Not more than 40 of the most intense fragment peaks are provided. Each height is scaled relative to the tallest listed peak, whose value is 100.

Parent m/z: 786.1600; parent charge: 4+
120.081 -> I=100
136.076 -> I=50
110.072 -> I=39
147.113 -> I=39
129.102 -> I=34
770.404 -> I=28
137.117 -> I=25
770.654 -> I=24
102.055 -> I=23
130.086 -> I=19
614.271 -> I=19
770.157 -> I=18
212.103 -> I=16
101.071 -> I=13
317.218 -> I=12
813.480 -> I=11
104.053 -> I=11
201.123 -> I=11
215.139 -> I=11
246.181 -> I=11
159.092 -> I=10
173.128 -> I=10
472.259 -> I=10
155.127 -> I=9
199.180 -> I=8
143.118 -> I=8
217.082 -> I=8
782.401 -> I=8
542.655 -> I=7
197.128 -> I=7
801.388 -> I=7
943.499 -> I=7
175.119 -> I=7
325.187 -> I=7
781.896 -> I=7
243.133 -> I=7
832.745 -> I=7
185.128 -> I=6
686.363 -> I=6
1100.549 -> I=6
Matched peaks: 120.08 (imm. F), 110.07 (imm. H), 147.11 (y1), 129.10 (y1-H2O), 770.40 (p-CH4SO^4+i), 770.65 (p-CH4SO^4+2i), 102.06 (imm. E), 130.09 (y1-NH3), 614.27 (b11^2), 770.16 (p-CH4SO^4), 317.22 (y3), 104.05 (imm. M), 201.12 (int. LS), 215.14 (int. LT), 246.18 (y2), 173.13 (int. LS-CO), 472.26 (y9^2), 217.08 (int. SE), 197.13 (int. LT-H2O), 801.39 (b7), 781.90 (p-NH3^4), 243.13 (int. EL), 832.75 (b22^3), 686.36 (b6)
Best hit: FLRPGDDSSHDLM(+15.99)LLRLSEPAELTDAVK
Est. probability: 0.90
Chemical formula: C136H221N37O46S
Theoretical neutral mass: 3140.5812 Da
Bond coverage: 8 of 27
Protein: Prostate-specific antigen (KLK3, P07288)
Residues: 110-137
Precursor neutral mass: 3140.611 Da
Order not shown by the fragments: F1-D6, S8-D11, L12-E19, P20-E22, L23-D25

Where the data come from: Taxonomy: Homo sapiens. Sample details: material: prostate tissue (FFPE radical prostatectomy); extract: whole cell protein extract, SAX fractionated; method: Super-SILAC spike-in reference, Q Exactive. The enzyme used for digestion was trypsin. MS/MS fragmentation: HCD.